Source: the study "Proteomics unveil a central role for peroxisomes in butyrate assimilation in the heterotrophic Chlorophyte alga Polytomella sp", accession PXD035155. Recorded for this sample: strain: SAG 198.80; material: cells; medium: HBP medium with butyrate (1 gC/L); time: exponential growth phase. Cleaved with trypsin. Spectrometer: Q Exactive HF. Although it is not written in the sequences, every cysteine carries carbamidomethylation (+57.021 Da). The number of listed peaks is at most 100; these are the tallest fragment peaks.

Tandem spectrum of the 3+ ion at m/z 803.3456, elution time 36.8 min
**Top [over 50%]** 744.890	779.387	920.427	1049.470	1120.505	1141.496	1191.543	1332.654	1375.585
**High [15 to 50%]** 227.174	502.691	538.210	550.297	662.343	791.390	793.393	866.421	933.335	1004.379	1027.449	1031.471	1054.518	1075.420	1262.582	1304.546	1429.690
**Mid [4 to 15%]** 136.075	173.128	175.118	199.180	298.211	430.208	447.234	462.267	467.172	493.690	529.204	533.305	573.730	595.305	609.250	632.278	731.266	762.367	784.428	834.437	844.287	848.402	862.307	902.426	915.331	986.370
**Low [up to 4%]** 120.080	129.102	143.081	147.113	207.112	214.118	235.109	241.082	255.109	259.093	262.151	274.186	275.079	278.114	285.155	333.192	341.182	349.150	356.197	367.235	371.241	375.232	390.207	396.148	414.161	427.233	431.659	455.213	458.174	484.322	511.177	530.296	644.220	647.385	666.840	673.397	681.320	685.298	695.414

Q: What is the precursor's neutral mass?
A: M = (m/z − 1.00728) × 3 = 2407.015 Da.

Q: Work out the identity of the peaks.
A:
175.118 → y1 +R
262.151 → y2 +S
375.232 → y3 +L
462.267 → y4 +S
533.305 → y5 +A
662.343 → y6 +E
791.390 → y7 +E
920.427 → y8 +E
1049.470 → y9 +E
1120.505 → y10 +A
1191.543 → y11 +A
1262.582 → y12 +A
862.307 → b9
933.335 → b10 +A
1004.379 → b11 +A
1075.420 → b12 +A
902.426 → y8-H2O
1031.471 → y9-H2O
414.161 → b5-H2O
644.220 → b7-H2O
844.287 → b9-H2O
915.331 → b10-H2O
986.370 → b11-H2O
143.081 → int(AA)
214.118 → int(AAA)
241.082 → int(EE-H2O)
259.093 → int(EE)
285.155 → int(AAAA)

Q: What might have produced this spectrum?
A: ESGASDDEAAAAAAAAEEEEASLSR [0.99]